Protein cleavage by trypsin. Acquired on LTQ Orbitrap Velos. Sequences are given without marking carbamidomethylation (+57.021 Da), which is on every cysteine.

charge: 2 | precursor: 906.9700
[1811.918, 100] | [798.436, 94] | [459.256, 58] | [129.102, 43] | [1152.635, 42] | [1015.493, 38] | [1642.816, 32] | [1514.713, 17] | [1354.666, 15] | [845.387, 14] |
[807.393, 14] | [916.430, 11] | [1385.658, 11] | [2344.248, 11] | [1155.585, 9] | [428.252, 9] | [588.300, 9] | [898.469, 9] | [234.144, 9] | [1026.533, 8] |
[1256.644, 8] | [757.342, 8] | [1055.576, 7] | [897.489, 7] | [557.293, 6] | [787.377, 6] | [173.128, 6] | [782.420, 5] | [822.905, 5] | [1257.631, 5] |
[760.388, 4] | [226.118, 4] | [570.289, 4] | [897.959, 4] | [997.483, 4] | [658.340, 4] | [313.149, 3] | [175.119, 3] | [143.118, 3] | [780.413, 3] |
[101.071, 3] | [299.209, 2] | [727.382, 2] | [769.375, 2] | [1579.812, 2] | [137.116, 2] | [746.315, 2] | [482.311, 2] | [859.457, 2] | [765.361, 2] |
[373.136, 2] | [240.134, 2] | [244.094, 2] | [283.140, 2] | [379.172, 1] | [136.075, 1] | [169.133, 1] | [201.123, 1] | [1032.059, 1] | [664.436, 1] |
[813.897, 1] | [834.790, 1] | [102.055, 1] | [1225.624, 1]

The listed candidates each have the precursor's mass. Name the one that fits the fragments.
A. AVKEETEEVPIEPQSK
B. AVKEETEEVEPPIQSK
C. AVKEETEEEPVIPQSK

(A)
Ion types: b and y; matched: 21 for A, 17 for B and 17 for C.

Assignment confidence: 0.90
Labelled peaks:
* 798.436 = y7
* 459.256 = y4
* 129.102 = y1-18
* 1015.493 = b9
* 1642.816 = y14
* 1514.713 = y13
* 1354.666 = b12
* 916.430 = b8
* 1385.658 = y12
* 1155.585 = y10
* 428.252 = b4
* 588.300 = y5
* 898.469 = parent-17^2
* 234.144 = y2
* 1026.533 = y9
* 1256.644 = y11
* 897.489 = y8
* 557.293 = b5
* 787.377 = b7
* 226.118 = int. PQ
* 570.289 = y5-18
* 897.959 = parent-18^2
* 997.483 = b9-18
* 658.340 = b6
* 313.149 = int. PQS
* 143.118 = a2
* 780.413 = y7-18
* 101.071 = imm Q
* 299.209 = b3
* 769.375 = b7-18
* 1579.812 = b14
* 102.055 = imm E
* 1225.624 = b11